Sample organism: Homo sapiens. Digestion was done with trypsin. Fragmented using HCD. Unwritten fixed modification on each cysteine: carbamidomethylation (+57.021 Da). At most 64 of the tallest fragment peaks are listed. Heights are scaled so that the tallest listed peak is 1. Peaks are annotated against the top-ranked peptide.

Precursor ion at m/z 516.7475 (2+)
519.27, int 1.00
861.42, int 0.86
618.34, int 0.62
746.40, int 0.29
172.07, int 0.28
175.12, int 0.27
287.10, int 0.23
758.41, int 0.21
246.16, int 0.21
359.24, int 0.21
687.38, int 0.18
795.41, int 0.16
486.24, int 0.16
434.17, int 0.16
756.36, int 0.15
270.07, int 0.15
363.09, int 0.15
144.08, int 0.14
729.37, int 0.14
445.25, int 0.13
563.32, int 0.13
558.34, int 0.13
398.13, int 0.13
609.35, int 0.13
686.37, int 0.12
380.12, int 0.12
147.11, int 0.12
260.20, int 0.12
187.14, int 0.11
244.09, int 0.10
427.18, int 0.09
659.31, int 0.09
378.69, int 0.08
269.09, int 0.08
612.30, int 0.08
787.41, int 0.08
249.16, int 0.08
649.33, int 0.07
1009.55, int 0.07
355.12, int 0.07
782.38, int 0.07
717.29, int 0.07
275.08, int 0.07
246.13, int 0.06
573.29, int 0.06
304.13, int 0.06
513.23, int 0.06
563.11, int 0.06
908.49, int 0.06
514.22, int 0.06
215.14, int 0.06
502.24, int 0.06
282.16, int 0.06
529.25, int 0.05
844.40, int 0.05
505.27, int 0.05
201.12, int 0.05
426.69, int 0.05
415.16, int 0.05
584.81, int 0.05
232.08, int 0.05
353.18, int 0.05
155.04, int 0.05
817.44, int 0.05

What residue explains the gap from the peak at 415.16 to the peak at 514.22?
Spacing 99.06 -> valine (V), residue mass 99.07.

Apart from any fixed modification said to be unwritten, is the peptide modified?
Yes. Modification entry: carbamylation on the N-terminus.

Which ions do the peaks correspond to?
144.08 = a1, 172.07 = b1, 175.12 = y1, 244.09 = internal DQ, 246.16 = y2, 269.09 = b2-H2O, 270.07 = b2-NH3, 287.10 = b2, 359.24 = y3, 398.13 = b3-NH3, 415.16 = b3, 502.24 = y4-NH3, 514.22 = b4, 519.27 = y4, 618.34 = y5, 729.37 = y6-NH3, 746.40 = y6, 844.40 = y7-NH3, 861.42 = y7

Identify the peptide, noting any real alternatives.
(carb)-QDQVCIAR
ID confidence: confident

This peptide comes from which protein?
Eukaryotic peptide chain release factor GTP-binding subunit ERF3B (GSPT2, Q8IYD1), residues 578 to 585; it is shared, with other genes numbering 1.

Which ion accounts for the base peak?
The peak at m/z 519.27 is y4: the last 4 residues (CIAR), charge 1+.

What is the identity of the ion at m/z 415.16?
It is b3 at m/z 415.16: the first 3 residues (QDQ), charge 1+.

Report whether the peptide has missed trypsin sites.
There are none.